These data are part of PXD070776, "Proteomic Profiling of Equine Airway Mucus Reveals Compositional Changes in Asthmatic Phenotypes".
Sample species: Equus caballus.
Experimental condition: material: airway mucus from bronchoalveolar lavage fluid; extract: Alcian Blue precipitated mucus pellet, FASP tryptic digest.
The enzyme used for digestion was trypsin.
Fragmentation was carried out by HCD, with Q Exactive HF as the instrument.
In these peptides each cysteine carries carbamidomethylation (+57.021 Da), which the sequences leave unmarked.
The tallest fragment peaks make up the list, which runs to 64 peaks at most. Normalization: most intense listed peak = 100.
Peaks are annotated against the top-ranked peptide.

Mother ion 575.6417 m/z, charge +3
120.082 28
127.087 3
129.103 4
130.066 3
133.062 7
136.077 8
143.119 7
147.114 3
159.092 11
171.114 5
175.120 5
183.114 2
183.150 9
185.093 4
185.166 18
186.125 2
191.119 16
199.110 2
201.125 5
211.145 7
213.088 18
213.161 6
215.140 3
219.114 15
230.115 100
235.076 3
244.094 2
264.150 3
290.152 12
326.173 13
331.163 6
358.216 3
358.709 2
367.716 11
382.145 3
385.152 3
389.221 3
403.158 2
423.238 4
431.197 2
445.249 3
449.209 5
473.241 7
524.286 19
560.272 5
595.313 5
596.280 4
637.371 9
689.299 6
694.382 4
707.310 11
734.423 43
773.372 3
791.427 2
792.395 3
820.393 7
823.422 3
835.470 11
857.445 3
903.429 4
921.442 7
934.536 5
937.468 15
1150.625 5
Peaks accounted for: immonium F at 120.08, immonium W at 159.09, y(1) at 175.12, a(2) at 191.12, b(2) at 219.11, b(3) at 290.15, y(6)-H2O++ at 358.71, y(6)++ at 367.72, b(4) at 389.22, y(3) at 423.24, y(4) at 524.29, y(5) at 637.37, y(6) at 734.42, b(7)-H2O at 773.37, y(7) at 835.47, y(8) at 934.54, y(10) at 1150.63
Top candidate: AFAVWSEVTPLTFTR
ID confidence: very high, 99%
Formula: C82H121N19O22
Calculated mass: 1723.8934 Da
Share of listed intensity explained: 36%
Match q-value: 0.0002
Measured neutral mass: 1723.903 Da
Order not fixed by the main ion series: A1-F2, S6-E7, F13-T14